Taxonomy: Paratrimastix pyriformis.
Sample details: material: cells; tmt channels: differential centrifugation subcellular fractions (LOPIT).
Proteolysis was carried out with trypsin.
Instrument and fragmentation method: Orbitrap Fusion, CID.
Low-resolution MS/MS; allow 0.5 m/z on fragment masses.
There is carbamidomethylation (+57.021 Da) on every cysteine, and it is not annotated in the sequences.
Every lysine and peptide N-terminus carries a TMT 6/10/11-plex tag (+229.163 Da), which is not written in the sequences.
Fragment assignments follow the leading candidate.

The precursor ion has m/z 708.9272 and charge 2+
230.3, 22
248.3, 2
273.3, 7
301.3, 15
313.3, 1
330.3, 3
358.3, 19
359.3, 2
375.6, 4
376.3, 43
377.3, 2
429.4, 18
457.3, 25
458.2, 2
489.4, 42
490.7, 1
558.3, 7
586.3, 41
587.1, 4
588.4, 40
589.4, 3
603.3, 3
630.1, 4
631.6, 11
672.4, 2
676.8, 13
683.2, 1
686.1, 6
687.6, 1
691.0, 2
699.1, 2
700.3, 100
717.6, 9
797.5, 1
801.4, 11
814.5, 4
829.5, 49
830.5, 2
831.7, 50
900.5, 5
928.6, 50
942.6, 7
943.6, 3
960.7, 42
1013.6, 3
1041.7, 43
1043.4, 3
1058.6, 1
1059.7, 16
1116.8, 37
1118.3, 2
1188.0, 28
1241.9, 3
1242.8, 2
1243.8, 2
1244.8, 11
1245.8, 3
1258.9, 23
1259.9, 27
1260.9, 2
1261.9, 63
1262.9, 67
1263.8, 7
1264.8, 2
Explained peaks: a1 (273.3); b1 (301.3); a2 (330.3); b2 (358.3); y1 (376.3); y1 13C (377.3); a3 (429.4); b3 (457.3); b3 13C (458.2); y2 (489.4); a4 (558.3); b4 (586.3); b4 13C (587.1); y3 (588.4); y3 13C (589.4); a5 (672.4); parent-H2O^2+ (700.3); y4 (717.6); a6 (801.4); y5-NH3 (814.5); b6 (829.5); b6 13C (830.5); y5 (831.7); a7 (900.5); b7 (928.6); y6-H2O (942.6); y6 (960.7); a8 (1013.6); b8 (1041.7); y7 (1059.7); y8 (1116.8)
Match: AGVENEVLK (near certain, 99%)
Modified residues: only the fixed ones
Chemical formula: C57[13C]8H111N13[15N]2O19
Theoretical neutral mass: 1415.8390 Da
Error: +0.6 ppm
Bonds covered: 8 of 8
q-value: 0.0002
Source protein: DDB1- and CUL4-associated factor 13 (PAPYR_241, A0ABQ8V1Q6)
Order taken from the database: none